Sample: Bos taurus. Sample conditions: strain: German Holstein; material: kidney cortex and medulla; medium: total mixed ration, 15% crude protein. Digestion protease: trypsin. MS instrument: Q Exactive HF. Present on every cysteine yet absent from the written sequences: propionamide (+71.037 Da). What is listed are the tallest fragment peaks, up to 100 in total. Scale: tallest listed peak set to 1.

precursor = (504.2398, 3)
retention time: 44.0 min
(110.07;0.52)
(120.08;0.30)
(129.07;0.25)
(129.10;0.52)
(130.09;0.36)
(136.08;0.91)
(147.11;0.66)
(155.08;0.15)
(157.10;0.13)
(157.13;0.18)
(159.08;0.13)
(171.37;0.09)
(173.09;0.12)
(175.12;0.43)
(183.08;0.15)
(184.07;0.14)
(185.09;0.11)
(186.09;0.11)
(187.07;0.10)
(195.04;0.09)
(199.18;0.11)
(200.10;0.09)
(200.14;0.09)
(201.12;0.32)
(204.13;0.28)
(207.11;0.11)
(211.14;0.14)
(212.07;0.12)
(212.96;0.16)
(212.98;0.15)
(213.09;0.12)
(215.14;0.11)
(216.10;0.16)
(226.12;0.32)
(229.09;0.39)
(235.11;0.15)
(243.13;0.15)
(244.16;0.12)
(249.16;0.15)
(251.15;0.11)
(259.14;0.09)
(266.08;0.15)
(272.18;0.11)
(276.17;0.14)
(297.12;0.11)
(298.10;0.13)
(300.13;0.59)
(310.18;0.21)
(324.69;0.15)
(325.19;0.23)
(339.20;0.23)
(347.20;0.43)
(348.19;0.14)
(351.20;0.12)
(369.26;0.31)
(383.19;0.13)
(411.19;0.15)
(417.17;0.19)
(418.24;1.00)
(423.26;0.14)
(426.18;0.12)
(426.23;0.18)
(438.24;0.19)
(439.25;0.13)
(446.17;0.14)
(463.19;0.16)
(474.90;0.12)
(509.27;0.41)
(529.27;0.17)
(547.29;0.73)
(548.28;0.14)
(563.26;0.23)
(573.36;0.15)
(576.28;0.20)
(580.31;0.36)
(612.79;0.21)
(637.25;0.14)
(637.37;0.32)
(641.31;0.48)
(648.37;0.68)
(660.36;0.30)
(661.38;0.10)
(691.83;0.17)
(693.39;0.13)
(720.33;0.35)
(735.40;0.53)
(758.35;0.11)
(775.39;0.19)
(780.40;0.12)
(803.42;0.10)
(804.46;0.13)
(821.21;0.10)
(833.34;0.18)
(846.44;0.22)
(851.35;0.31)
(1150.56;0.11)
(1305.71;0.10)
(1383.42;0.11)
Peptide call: AGTGVDNVDLEAATR, carrying a sodium ion in place of a proton (+21.982 Da) at an undetermined site
Probability correct: 0.90
Taxon: Bos taurus; Neutral mass: 1509.698 Da
Fragment assignments:
  129.07 b2
  175.12 y1
  216.10 int. GTG
  259.14 y2-NH3
  276.17 y2
  347.20 y3
  418.24 y4
  529.27 y5-H2O
  547.29 y5
  563.26 y10++
  612.79 y11++
  637.25 b7
  641.31 y12++
  660.36 y6
  691.83 y13++
  720.33 y14++
  775.39 y7
  833.34 b9-H2O
  851.35 b9